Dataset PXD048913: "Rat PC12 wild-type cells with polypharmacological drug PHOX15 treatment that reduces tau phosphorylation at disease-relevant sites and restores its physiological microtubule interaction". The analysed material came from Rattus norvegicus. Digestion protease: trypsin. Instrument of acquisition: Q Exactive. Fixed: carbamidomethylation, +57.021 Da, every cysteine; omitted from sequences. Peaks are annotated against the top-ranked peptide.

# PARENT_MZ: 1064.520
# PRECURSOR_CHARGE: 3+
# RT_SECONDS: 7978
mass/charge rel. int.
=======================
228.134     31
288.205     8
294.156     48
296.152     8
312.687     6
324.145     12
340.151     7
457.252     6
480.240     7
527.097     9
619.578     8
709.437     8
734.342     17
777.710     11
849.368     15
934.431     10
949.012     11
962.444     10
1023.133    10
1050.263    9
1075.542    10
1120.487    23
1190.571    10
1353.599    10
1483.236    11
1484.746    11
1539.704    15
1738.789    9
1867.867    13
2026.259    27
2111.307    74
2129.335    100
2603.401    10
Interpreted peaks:
734.342  y7
849.368  y8
962.444  y9
1075.542  y10
1190.571  y11
1539.704  y13
1738.789  y15
228.134  b2
457.252  RDKG internal
Interpretation: VQLDLAEIDLSQGAAQWYDLIDDRDKGGS
Assignment confidence: highly likely, 90%
Close rivals: none found
Modified residues: none | Calculated mass: 3190.5419 Da | Backbone bonds with an ion: 8 of 28 | Protein: Extended synaptotagmin-1 (Esyt1, Q9Z1X1) | Residues: 1060-1088 | Protein's organism: Rattus norvegicus | Order not shown by the fragments: V1-Q2, L3-A14, A15-Q16, W17-Y18, D23-S29